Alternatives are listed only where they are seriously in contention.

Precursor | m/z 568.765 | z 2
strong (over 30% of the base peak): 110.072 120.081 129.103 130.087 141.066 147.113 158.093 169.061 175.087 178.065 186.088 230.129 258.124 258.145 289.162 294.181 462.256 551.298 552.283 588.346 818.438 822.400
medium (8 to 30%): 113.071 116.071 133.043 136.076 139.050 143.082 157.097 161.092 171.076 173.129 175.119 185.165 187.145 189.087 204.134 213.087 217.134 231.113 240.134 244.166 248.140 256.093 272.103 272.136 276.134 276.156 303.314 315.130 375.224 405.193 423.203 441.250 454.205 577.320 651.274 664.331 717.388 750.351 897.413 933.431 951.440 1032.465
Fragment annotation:
147.113	y1 +K
276.156	y2 +E
375.224	y3 +V
462.256	y4 +S
664.331	y5 +W[Oxidation]
822.400	y7 +GT
951.440	y8 +E
186.088	b2 +NA
315.130	b3 +E
129.103	y1-H2O
130.087	y1-NH3
258.145	y2-H2O
933.431	y8-H2O
169.061	b2-NH3
158.093	a2
Suggested sequence: NAEGTW[Oxidation]SVEK
Posterior probability: 0.90
Modified residues: oxidation on W6 | Calculated mass: 1135.5146 Da | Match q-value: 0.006 | Protein match: Methanethiol oxidase (Selenbp1, P17563) | Protein's organism: Mus musculus | Residues the ladder does not order: N1-A2, G4-T5

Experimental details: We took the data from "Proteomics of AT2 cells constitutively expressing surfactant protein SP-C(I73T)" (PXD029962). The sample was obtained from Mus musculus. Experimental condition: strain: C57BL/6J; material: isolated lung alveolar type 2 cells; genotype: Sftpc I73T knock-in (I73T/CreERT). enzyme=trypsin. Data were collected with HCD fragmentation on Q Exactive HF.